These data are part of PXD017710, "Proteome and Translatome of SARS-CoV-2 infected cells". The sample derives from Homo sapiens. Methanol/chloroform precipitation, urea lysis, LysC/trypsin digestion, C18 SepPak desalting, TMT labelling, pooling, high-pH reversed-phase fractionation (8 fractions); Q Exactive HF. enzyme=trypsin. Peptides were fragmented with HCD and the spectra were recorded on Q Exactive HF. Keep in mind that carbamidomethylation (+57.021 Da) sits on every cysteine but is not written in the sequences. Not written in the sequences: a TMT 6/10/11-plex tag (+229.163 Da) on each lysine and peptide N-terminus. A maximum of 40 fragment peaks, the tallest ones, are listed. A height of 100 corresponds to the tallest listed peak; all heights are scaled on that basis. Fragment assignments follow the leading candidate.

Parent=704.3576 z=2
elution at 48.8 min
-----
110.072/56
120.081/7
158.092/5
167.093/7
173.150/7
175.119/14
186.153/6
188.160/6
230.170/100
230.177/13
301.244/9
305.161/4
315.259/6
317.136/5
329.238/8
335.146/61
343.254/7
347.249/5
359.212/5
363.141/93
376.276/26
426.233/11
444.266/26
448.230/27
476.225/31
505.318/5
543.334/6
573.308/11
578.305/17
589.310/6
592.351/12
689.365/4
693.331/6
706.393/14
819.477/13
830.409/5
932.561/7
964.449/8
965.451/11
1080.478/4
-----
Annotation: y1 +R = 175.119, y5 = 578.305, y6 +D = 693.331, y9 +GVD = 964.449, b1 +V = 329.238, b2 +N(deam) = 444.266, b6 = 830.409, y1-NH3 = 158.092, y2-NH3 = 305.161, a1 = 301.244, imm(F) = 120.081, tag ion = 230.170
Shortlist:
1) VN(deam)GVDDAANFR [very strong]
PTMs: deamidation on N2; Molecular formula: C57[13C]4H95N16[15N]O21; Calculated monoisotopic mass: 1406.6993 Da; Mass error: +1.0 ppm; Source protein: Unconventional myosin-Ib (MYO1B, O43795); Protein positions: 242-252; Protein's organism: Homo sapiens